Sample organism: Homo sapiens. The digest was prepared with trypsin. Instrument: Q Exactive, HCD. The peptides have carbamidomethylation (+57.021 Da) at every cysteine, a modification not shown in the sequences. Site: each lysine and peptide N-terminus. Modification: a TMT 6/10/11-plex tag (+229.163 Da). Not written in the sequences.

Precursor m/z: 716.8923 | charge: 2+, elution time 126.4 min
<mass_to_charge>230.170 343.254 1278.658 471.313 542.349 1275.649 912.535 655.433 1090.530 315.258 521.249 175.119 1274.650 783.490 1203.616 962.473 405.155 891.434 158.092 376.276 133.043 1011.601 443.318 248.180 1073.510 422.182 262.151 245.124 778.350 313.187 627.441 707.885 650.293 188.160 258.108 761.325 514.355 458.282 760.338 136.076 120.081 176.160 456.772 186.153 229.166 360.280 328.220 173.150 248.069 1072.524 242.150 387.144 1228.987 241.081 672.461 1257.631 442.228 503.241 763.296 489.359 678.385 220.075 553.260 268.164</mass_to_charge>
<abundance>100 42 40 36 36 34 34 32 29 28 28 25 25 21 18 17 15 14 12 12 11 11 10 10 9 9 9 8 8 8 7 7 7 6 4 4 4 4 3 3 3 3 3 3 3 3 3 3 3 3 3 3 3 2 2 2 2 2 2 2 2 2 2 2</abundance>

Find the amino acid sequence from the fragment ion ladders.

The neutral mass of the precursor (m/z 716.8923, 2+) is 1431.770 Da.

y series read C-terminus first; origin at water plus a proton (19.018):
y1 175.119: +156.101 = R
y2 262.151: +87.032 = S
y3 422.182: +160.031 = C(+57.02)
y4 521.249: +99.067 = V
y5 650.293: +129.044 = E
y6 778.350: +128.057 = Q
y7 891.434: +113.084 = L/I
y8 962.473: +71.039 = A
y9 1090.530: +128.057 = Q
Subtracting the last y ion from MH+: 342.25 = L/I with the terminal +229.16

The b series goes from the N-terminus, and its starting value is a proton (1.007):
b1 343.254: +342.247 = L/I with the terminal +229.16
b2 471.313: +128.059 = Q
b3 542.349: +71.036 = A
b4 655.433: +113.084 = L/I
b5 783.490: +128.057 = Q
b6 912.535: +129.045 = E
b7 1011.601: +99.066 = V
Final b -> MH+ less water: 403.17 = a gap that this step does not resolve

The peptide assignment is LQALQEVCSR, for which the calculated mass is 1431.771 Da. Telling L from I takes more than these masses.

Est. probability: 99%
Assignments:
* 133.04 = C(cam) immonium
* 158.09 = y1-NH3
* 175.12 = y1
* 220.08 = internal-CS-CO
* 230.17 = whole tag
* 242.15 = internal-LQ
* 245.12 = y2-NH3
* 248.07 = internal-CS
* 258.11 = internal-QE
* 262.15 = y2
* 313.19 = internal-QAL
* 315.26 = a1
* 343.25 = b1
* 405.16 = y3-NH3
* 422.18 = y3
* 442.23 = internal-ALQE
* 443.32 = a2
* 471.31 = b2
* 503.24 = y4-H2O
* 514.36 = a3
* 521.25 = y4
* 542.35 = b3
* 627.44 = a4
* 650.29 = y5
* 655.43 = b4
* 707.89 = precursor-H2O++
* 760.34 = y6-H2O
* 761.33 = y6-NH3
* 778.35 = y6
* 783.49 = b5
* 891.43 = y7
* 912.54 = b6
* 962.47 = y8
* 1011.60 = b7
* 1072.52 = y9-H2O
* 1073.51 = y9-NH3
* 1090.53 = y9